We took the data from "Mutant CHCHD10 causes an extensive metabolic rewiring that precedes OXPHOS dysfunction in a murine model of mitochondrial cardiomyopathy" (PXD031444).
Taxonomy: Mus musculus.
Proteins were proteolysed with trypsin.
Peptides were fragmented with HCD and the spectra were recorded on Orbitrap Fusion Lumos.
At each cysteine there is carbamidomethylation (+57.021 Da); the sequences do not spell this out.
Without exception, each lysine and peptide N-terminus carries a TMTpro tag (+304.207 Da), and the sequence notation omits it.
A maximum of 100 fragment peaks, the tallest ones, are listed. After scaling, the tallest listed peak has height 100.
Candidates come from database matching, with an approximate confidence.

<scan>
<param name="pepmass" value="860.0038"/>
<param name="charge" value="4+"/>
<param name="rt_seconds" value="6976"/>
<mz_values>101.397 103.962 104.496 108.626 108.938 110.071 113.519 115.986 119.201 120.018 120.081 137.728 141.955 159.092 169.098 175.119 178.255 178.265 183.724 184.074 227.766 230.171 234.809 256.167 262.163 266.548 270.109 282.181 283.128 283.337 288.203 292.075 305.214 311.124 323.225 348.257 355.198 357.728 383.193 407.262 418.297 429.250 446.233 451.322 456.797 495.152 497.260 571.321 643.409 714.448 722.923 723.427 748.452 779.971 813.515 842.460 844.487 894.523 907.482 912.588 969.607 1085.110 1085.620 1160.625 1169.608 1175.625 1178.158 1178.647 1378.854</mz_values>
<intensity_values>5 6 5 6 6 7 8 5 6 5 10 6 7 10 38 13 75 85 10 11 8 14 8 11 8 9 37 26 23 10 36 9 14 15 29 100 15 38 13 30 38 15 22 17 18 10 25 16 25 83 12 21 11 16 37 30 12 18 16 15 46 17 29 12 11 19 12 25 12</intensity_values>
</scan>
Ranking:
- LPAGAVVGIPAIFLGGPVTNIEHSVIIHGQR | fairly confident
Elemental formula: C152[13C]7H259N41[15N]2O41; Precursor error: +5.3 ppm; Explained intensity: 37%; Bonds covered: 12 of 30; Protein: Transmembrane protein 177 (Tmem177, Q8BPE4); Protein positions: 98-128; Protein's organism: Mus musculus; Measured neutral mass: 3435.986 Da; Order taken from the database: P2-G4, P10-L14, G15-I21, E22-V25, H28-Q30
Fragment annotation: y1 at 175.119; y4 at 497.260; y6 at 723.427; y10 at 1175.625; y17^2+ at 907.482; y22^2+ at 1178.158; y24^3+ at 842.460; b1 at 418.297; b4 at 643.409; b5 at 714.448; b6 at 813.515; b7 at 912.588; b8 at 969.607; y20-H2O^2+ at 1085.110; internal-VVG at 256.167; internal-IPA at 282.181; internal-GPVT at 355.198; internal-PAIF at 429.250; imm H at 110.071; imm F at 120.081; tag ion at 305.214; y20-H2O^2+ isotope at 1085.620